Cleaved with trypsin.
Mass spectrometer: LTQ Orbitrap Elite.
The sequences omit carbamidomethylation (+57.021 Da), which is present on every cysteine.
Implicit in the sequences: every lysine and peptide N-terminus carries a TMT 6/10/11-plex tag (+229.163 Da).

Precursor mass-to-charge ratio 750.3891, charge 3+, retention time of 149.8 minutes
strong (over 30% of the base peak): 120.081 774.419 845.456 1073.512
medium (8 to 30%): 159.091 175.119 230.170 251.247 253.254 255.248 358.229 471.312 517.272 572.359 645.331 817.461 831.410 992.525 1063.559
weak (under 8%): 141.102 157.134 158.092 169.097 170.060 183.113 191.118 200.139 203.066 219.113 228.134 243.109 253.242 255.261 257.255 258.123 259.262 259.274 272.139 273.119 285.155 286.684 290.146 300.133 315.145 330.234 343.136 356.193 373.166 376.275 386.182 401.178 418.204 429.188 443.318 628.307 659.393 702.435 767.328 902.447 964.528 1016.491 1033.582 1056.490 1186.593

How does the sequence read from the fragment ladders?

The precursor is at m/z 750.3891, its charge is 3+, and its neutral mass is 2248.145 Da.

With water plus a proton (19.018) as the starting point, the y ladder from the C-terminus reads:
y1 175.119: +156.101 = R
y2 290.146: +115.027 = D
y3 418.204: +128.058 = Q
y4 517.272: +99.068 = V
y5 645.331: +128.059 = Q
y6 831.410: +186.079 = W
y7 902.447: +71.037 = A
y8 1016.491: +114.044 = N
y9 1073.512: +57.021 = G
y10 1186.593: +113.081 = L/I
Going from the last y ion to the whole peptide (MH+): 1062.56 = a gap, not read here

Starting from a proton (1.007), the b series reads from the N-terminus:
b1 358.229: +357.222 = Q with the terminal +229.16
b2 471.312: +113.083 = L/I
b3 572.359: +101.047 = T
b4 659.393: +87.034 = S
b5 774.419: +115.026 = D
b6 845.456: +71.037 = A
b7 992.525: +147.069 = F
b8 1063.559: +71.034 = A

The matching peptide is QITSDAFALGNAWQVQDR; 2248.144 Da is its calculated mass. The ladders do not distinguish L from I.

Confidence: almost certain, 99%
Assigned peaks: 120.08 -> imm(F) | 158.09 -> y1-NH3 | 159.09 -> imm(W) | 175.12 -> y1 | 191.12 -> internal AF-CO | 200.14 -> internal QV-CO | 203.07 -> internal SD | 219.11 -> internal AF | 228.13 -> internal QV | 230.17 -> intact tag | 243.11 -> internal GNA | 258.12 -> internal AW | 273.12 -> y2-NH3 | 285.16 -> internal LGN | 290.15 -> y2 | 315.15 -> internal WQ | 330.23 -> a1 | 356.19 -> internal QVQ | 358.23 -> b1 | 386.18 -> internal AWQ | 401.18 -> y3-NH3 | 418.20 -> y3 | 429.19 -> internal GNAW | 443.32 -> a2 | 471.31 -> b2 | 517.27 -> y4 | 572.36 -> b3 | 628.31 -> y5-NH3 | 645.33 -> y5 | 659.39 -> b4 | 774.42 -> b5 | 817.46 -> a6 | 831.41 -> y6 | 845.46 -> b6 | 902.45 -> y7 | 964.53 -> a7 | 992.53 -> b7 | 1016.49 -> y8 | 1056.49 -> y9-NH3 | 1063.56 -> b8 | 1073.51 -> y9 | 1186.59 -> y10